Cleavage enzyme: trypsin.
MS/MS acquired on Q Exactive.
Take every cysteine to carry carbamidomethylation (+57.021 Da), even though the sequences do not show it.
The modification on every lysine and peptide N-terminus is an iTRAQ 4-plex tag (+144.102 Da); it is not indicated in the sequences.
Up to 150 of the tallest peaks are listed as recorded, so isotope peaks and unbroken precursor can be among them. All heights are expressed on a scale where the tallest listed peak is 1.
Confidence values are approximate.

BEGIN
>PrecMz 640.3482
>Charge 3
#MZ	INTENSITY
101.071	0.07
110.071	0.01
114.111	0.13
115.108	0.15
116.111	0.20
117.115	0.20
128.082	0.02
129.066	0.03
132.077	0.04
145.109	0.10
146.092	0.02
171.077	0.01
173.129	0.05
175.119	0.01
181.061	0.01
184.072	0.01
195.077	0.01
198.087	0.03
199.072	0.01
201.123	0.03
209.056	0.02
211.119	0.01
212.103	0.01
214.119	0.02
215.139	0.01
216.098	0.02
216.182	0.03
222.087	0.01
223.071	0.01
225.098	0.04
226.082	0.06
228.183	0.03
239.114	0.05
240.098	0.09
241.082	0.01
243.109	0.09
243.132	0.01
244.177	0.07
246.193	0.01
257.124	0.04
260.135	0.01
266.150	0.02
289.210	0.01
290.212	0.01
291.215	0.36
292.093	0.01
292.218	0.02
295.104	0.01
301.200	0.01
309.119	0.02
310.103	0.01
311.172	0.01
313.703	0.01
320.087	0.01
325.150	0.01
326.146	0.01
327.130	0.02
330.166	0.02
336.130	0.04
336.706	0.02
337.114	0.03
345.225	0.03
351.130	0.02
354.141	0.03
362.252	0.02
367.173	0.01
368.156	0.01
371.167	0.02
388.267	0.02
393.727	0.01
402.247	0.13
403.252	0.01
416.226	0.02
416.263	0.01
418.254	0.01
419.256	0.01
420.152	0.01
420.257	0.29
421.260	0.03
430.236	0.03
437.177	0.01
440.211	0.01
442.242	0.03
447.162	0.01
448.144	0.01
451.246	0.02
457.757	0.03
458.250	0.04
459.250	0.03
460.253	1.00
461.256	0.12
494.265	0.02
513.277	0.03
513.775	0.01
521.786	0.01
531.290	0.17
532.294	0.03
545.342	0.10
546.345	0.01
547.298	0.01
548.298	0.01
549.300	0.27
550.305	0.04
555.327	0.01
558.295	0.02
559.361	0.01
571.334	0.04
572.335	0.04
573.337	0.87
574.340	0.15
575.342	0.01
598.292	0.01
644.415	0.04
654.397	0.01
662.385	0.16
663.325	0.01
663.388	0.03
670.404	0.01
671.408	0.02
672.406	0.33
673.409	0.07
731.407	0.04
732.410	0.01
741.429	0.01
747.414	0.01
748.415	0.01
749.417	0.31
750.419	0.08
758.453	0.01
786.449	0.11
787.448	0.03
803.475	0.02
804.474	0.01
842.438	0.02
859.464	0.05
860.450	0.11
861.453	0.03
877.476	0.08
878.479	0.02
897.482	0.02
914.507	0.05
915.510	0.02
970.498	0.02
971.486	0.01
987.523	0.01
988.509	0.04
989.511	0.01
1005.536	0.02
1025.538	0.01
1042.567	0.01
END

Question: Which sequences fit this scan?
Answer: VTDLVNQQQSLEEK 0.99

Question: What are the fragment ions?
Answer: 291.215 = y1, 420.257 = y2, 549.300 = y3, 662.385 = y4, 749.417 = y5, 877.476 = y6, 1005.536 = y7, 244.177 = b1, 345.225 = b2, 460.253 = b3, 573.337 = b4, 672.406 = b5, 786.449 = b6, 914.507 = b7, 1042.567 = b8, 402.247 = y2-H2O, 531.290 = y3-H2O, 266.150 = y3-H2O++, 731.407 = y5-H2O, 859.464 = y6-H2O, 860.450 = y6-NH3, 430.236 = y6-H2O++, 987.523 = y7-H2O, 988.509 = y7-NH3, 494.265 = y7-H2O++, 558.295 = y8-H2O++, 442.242 = b3-H2O, 555.327 = b4-H2O, 654.397 = b5-H2O, 897.482 = b7-NH3, 1025.538 = b8-NH3, 216.182 = a1, 545.342 = a4, 644.415 = a5, 758.453 = a6, 173.129 = int SL-CO, 198.087 = int QS-H2O, 201.123 = int SL, 214.119 = int VN, 215.139 = int LE-CO, 216.098 = int QS, 243.109 = int NQ, 243.132 = int LE, 257.124 = int QQ, 330.166 = int TDL, 371.167 = int NQQ, 101.071 = immonium Q, 145.109 = cleaved tag, 114.111 = reporter, 115.108 = reporter, 116.111 = reporter, 117.115 = reporter, 292.218 = y1 M+1, 403.252 = y2-H2O M+1, 421.260 = y2 M+1, 461.256 = b3 M+1, 532.294 = y3-H2O M+1, 546.345 = a4 M+1, 550.305 = y3 M+1, 574.340 = b4 M+1, 575.342 = b4 M+2, 663.388 = y4 M+1, 673.409 = b5 M+1, 732.410 = y5-H2O M+1, 750.419 = y5 M+1, 787.448 = b6 M+1, 861.453 = y6-NH3 M+1, 878.479 = y6 M+1, 915.510 = b7 M+1, 989.511 = y7-NH3 M+1